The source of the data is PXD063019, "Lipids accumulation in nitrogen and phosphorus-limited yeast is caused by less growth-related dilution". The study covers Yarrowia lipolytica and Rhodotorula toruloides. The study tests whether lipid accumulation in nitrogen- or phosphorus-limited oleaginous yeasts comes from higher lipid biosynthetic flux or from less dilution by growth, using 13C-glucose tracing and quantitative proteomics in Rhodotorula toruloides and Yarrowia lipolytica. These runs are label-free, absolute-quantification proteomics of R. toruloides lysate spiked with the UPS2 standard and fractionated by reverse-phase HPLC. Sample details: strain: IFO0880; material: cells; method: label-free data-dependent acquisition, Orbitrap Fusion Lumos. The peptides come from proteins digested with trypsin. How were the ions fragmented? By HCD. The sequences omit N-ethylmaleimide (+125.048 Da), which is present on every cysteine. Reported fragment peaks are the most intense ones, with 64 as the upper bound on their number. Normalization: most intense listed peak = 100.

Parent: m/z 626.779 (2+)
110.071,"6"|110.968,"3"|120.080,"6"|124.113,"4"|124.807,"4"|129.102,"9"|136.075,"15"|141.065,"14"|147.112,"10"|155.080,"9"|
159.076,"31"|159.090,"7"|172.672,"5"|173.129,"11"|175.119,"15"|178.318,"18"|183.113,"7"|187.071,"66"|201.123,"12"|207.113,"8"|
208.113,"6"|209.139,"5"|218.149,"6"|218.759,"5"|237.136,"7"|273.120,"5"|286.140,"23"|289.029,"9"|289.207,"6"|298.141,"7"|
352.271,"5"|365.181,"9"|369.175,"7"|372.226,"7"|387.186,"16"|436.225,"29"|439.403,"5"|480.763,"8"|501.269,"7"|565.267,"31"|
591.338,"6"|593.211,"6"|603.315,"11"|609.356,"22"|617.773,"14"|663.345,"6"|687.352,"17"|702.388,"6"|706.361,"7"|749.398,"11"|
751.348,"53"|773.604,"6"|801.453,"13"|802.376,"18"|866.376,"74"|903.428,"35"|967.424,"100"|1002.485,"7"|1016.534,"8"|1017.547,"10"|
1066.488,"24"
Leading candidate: GEVTDWEAM(+15.99)AK
Confidence in the match: high
Also possible: -
Modified residues: oxidation on M9 | Theoretical neutral mass: 1251.5442 Da | Intensity explained: 61% | Residues whose order the peaks leave open: G1-E2
Peak identities: 967.424 = y8+, 866.376 = y7+, 187.071 = b2+, 751.348 = y6+, 565.267 = y5+, 159.076 = a2+, 436.225 = y4+, 1066.488 = y9+, 286.140 = b3+, 802.376 = y7-CH4SO+, 387.186 = b4+, 617.773 = precursor-H2O++, 201.123 = y2-NH3+, 147.112 = y1+, 129.102 = y1-H2O+, 365.181 = y3+, 159.090 = Imm-W, 1002.485 = y9-CH4SO+, 501.269 = y5-CH4SO+, 369.175 = b4-H2O+, 372.226 = y4-CH4SO+, 218.149 = y2+